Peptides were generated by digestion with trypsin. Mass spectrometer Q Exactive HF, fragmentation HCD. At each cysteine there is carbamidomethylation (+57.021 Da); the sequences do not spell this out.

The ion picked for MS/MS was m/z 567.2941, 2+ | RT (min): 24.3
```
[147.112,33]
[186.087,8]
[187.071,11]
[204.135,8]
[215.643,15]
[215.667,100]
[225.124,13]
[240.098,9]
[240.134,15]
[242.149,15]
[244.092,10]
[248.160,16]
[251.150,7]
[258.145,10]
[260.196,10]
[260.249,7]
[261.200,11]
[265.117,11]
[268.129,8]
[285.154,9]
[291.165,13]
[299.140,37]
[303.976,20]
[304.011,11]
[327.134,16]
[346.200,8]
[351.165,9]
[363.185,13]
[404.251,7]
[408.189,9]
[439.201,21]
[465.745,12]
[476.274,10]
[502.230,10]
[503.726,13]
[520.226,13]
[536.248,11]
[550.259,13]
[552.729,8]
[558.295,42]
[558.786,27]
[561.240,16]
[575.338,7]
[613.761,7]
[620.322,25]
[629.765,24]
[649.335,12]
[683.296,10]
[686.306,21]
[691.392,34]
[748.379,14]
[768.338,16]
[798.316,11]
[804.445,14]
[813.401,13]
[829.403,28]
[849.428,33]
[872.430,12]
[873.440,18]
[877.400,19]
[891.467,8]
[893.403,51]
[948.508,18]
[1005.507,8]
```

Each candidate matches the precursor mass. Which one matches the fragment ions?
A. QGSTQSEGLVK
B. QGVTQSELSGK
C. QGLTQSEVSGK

B fits best.

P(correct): 0.99
What each peak is: 558.295 precursor-H2O++, 147.112 y1, 849.428 y8, 558.786 precursor-NH3++, 620.322 y6, 948.508 y9, 748.379 y7, 291.165 y3, 465.745 y9-H2O++, 258.145 y5-H2O++, 285.154 b3, 186.087 b2, 268.129 b3-NH3, 1005.507 y10, 204.135 y2, 404.251 y4